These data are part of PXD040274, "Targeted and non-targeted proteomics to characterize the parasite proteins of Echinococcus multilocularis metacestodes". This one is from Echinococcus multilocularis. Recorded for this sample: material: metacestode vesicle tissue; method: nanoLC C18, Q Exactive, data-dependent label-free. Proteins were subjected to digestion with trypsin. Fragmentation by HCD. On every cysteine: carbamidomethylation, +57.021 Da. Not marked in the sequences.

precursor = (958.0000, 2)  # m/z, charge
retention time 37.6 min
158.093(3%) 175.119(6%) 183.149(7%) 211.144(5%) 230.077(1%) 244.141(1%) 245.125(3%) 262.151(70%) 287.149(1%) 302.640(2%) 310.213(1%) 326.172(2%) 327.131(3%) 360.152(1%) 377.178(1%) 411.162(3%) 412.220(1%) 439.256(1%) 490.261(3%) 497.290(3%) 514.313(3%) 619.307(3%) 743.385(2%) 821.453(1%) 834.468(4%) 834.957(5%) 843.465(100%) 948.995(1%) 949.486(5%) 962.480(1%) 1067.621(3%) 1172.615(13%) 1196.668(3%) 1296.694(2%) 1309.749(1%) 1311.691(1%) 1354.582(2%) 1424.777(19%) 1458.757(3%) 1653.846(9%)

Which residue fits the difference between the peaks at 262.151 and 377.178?
The match is aspartate (D): gap 115.027, residue mass 115.027.

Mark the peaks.
mz,ion
158.09,y1-NH3
175.12,y1
183.15,int. PI-CO
211.14,int. PI
230.08,b2
244.14,y2-H2O
245.13,y2-NH3
262.15,y2
326.17,int. DPI
327.13,b3
360.15,y3-NH3
377.18,y3
490.26,y4
514.31,int. PIFR
619.31,y5
743.39,b6
834.96,y14-NH3^2
843.47,y14^2
949.00,precursor-H2O^2
949.49,precursor-NH3^2
962.48,y8
1172.62,y10
1296.69,b11
1311.69,y11-NH3
1458.76,y12-NH3
1653.85,b14

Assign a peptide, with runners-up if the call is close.
#1 NDPIFRPLTLEEIDSR | confident, 99%

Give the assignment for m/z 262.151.
m/z 262.151 is identified as y2, representing the last 2 residues (SR), charge 1+.

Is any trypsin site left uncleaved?
No.

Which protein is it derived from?
Proteasome subunit alpha type-6 (EmuJ_000877400, A0A068YCY5), residues 224 to 239.

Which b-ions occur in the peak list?
b2, b3, b6, b11 and b14.